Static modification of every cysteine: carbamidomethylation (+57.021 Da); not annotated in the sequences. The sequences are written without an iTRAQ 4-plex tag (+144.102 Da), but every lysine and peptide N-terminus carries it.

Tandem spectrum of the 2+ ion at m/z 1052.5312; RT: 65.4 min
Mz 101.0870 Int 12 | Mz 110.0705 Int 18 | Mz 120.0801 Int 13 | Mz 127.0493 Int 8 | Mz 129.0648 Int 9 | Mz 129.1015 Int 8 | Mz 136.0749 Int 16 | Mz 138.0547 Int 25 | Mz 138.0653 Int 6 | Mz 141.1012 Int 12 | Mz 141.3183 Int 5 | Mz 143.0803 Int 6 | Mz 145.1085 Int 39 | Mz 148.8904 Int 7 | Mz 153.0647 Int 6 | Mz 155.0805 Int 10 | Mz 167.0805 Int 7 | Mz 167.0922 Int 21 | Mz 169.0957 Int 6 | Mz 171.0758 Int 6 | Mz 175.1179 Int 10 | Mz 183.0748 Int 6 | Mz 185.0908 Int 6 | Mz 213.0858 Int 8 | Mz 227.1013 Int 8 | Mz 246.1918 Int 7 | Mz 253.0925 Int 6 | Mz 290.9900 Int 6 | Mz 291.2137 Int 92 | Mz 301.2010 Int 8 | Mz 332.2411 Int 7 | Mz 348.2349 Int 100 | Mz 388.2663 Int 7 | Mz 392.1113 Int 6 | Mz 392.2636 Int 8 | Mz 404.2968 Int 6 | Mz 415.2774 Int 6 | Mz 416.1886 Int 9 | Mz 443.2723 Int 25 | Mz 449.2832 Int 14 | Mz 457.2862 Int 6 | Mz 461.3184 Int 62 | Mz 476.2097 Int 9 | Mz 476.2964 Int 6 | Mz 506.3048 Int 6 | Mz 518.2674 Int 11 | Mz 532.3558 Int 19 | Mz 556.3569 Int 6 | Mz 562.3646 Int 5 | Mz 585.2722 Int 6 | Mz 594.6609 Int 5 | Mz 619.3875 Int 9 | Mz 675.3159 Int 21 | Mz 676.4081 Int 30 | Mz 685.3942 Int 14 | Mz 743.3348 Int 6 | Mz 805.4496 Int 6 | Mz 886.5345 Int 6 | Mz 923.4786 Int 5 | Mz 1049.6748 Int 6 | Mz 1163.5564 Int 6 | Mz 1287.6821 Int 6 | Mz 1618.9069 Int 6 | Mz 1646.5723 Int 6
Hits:
  DSGRDYVSQFEGSALGK, 99%
PTMs: only the fixed ones
Elemental formula: C85[13C]6H142N24[15N]2O31
Theoretical neutral mass: 2103.0476 Da
Intensity explained: 50%
Protein: Apolipoprotein A-I (APOA1, P02647)
Location: 48-64
Organism: Homo sapiens
Precursor neutral mass: 2103.048 Da
Order taken from the database: D1-D5, Y6-F10
Ions assigned:
Mz 101.0870 Int 12 = none | Mz 110.0705 Int 18 = none | Mz 120.0801 Int 13 = immonium F | Mz 127.0493 Int 8 = none | Mz 129.0648 Int 9 = none | Mz 129.1015 Int 8 = none | Mz 136.0749 Int 16 = immonium Y | Mz 138.0547 Int 25 = none | Mz 138.0653 Int 6 = none | Mz 141.1012 Int 12 = none | Mz 141.3183 Int 5 = none | Mz 143.0803 Int 6 = none | Mz 145.1085 Int 39 = intact tag | Mz 148.8904 Int 7 = none | Mz 153.0647 Int 6 = none | Mz 155.0805 Int 10 = none | Mz 167.0805 Int 7 = none | Mz 167.0922 Int 21 = none | Mz 169.0957 Int 6 = none | Mz 171.0758 Int 6 = none | Mz 175.1179 Int 10 = none | Mz 183.0748 Int 6 = none | Mz 185.0908 Int 6 = none | Mz 213.0858 Int 8 = none | Mz 227.1013 Int 8 = none | Mz 246.1918 Int 7 = none | Mz 253.0925 Int 6 = none | Mz 290.9900 Int 6 = none | Mz 291.2137 Int 92 = y1 | Mz 301.2010 Int 8 = none | Mz 332.2411 Int 7 = none | Mz 348.2349 Int 100 = y2 | Mz 388.2663 Int 7 = none | Mz 392.1113 Int 6 = none | Mz 392.2636 Int 8 = none | Mz 404.2968 Int 6 = none | Mz 415.2774 Int 6 = none | Mz 416.1886 Int 9 = int SGRD | Mz 443.2723 Int 25 = none | Mz 449.2832 Int 14 = none | Mz 457.2862 Int 6 = none | Mz 461.3184 Int 62 = y3 | Mz 476.2097 Int 9 = none | Mz 476.2964 Int 6 = none | Mz 506.3048 Int 6 = none | Mz 518.2674 Int 11 = none | Mz 532.3558 Int 19 = y4 | Mz 556.3569 Int 6 = none | Mz 562.3646 Int 5 = none | Mz 585.2722 Int 6 = none | Mz 594.6609 Int 5 = none | Mz 619.3875 Int 9 = y5 | Mz 675.3159 Int 21 = b5 | Mz 676.4081 Int 30 = y6 | Mz 685.3942 Int 14 = none | Mz 743.3348 Int 6 = b12++ | Mz 805.4496 Int 6 = y7 | Mz 886.5345 Int 6 = none | Mz 923.4786 Int 5 = none | Mz 1049.6748 Int 6 = none | Mz 1163.5564 Int 6 = none | Mz 1287.6821 Int 6 = none | Mz 1618.9069 Int 6 = none | Mz 1646.5723 Int 6 = none

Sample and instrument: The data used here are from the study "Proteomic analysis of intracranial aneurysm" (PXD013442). Biological source: Homo sapiens. Conditions of this sample: material: brain vessel tissue; groups in itraq mix: control and three intracranial aneurysm subgroups (pooled). Peptides were produced with trypsin as the protease. Setup: LTQ Orbitrap, HCD.